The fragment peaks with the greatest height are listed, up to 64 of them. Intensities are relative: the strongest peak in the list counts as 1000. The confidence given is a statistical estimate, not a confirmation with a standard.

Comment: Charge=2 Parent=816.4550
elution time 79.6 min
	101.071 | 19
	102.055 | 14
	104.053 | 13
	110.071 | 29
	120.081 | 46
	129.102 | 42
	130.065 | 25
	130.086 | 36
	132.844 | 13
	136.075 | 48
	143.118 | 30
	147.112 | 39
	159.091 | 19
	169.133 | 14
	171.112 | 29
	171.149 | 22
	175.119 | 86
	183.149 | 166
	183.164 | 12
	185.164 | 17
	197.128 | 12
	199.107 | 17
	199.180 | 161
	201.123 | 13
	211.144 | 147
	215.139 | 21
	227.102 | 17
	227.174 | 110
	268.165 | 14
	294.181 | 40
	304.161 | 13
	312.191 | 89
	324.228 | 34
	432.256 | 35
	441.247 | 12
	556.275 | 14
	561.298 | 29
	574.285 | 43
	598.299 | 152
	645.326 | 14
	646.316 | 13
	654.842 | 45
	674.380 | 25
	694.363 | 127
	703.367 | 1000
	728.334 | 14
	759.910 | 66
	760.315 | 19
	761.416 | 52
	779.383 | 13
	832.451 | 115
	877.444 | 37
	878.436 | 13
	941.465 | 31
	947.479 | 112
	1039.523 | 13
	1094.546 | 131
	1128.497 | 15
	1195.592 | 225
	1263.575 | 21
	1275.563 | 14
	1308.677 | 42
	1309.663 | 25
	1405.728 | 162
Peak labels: Imm-E = 102.055 | Imm-F = 120.081 | y1 = 175.119 | internal-LP-28 = 183.149 | internal-LT-18 = 197.128 | a2 = 199.180 | internal-SL = 201.123 | internal-LP = 211.144 | internal-LT = 215.139 | b2 = 227.174 | internal-PLT-18 = 294.181 | y2 = 304.161 | internal-PLT = 312.191 | b3 = 324.228 | y3 = 432.256 | y4 = 561.298 | internal-PLTFD = 574.285 | y10^2+ = 598.299 | internal-PLTFDA = 645.326 | y11^2+ = 654.842 | y5 = 674.380 | y12-18^2+ = 694.363 | y12^2+ = 703.367 | y13^2+ = 759.910 | y6 = 761.416 | y7 = 832.451 | y8 = 947.479 | y9 = 1094.546 | y10 = 1195.592 | y11 = 1308.677 | y12 = 1405.728
Peptide: ILPLTFDASLEKER
Est. probability: 99%
Competing matches: none in contention
Modified residues: none
Formula: C74H122N18O23
Calculated mass: 1630.8930 Da
Mass error: +1.5 ppm
Intensity explained: 82%
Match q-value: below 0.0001
Protein: Tyrosinase copper-binding domain-containing protein (Mp_5g20040, A0AAF6BKA0)
Residues: 257-270
Protein's organism: Marchantia polymorpha
Precursor neutral mass: 1630.895 Da

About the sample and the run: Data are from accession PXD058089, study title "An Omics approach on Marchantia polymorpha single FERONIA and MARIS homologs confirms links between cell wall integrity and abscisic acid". Source species: Marchantia polymorpha. Enzyme used for proteolysis: trypsin. Instrument = Q Exactive Plus; fragmentation = HCD.